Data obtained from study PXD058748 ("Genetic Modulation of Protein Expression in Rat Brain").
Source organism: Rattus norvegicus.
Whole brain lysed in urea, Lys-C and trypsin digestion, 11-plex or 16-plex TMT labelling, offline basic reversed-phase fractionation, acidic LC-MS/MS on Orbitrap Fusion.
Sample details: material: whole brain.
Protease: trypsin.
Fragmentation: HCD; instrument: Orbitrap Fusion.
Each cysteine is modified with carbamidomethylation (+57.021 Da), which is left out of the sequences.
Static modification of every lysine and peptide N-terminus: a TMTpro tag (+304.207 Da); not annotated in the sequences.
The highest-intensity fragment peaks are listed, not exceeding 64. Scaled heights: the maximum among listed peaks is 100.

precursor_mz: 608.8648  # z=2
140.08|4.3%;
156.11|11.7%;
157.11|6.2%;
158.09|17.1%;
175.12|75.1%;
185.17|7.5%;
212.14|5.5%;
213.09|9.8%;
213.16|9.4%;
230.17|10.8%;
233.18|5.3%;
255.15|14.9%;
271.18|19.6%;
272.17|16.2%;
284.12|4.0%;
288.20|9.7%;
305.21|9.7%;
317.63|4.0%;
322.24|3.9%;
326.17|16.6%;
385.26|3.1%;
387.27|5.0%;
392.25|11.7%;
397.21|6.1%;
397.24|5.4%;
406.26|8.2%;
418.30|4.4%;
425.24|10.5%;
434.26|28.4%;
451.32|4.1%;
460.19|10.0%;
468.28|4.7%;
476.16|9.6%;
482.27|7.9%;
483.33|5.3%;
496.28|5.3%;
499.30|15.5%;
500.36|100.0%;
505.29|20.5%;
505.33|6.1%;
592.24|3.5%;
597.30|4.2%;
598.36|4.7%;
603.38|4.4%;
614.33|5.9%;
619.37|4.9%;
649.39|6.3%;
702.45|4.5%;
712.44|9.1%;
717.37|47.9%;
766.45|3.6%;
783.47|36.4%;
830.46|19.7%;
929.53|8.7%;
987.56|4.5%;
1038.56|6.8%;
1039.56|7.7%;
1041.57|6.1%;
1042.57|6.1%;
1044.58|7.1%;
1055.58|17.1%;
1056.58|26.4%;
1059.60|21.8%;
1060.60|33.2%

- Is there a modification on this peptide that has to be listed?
  No, none to report.

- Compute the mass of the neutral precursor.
  Applying (m/z − 1.00728) × 2 yields 1215.715 Da.

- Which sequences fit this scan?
  EAPDLVLR (firm)

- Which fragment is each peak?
  y1-H2O (157.11), y1-NH3 (158.09), y1 (175.12), int. LV-CO (185.17), int. PD (213.09), int. LV (213.16), y2-NH3 (271.18), int. APD (284.12), y2 (288.20), whole tag (305.21), int. PDL (326.17), y3 (387.27), int. APDL (397.21), a1 (406.26), int. PDLV (425.24), b1 (434.26), y4-NH3 (483.33), y4 (500.36), b2 (505.29), y5-NH3 (598.36), y6 (712.44), b4 (717.37), y7-NH3 (766.45), y7 (783.47), b5 (830.46), b6 (929.53)

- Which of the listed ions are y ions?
  y1, y2, y3, y4, y6 and y7.

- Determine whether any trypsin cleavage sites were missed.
  No, none.

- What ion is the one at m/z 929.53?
  m/z 929.53: b6, the first 6 residues (EAPDLV), charge 1+.

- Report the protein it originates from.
  von Willebrand factor (rCG_29743, A6ILU7), residues 461 to 468; the same sequence is also encoded elsewhere (other genes: 1).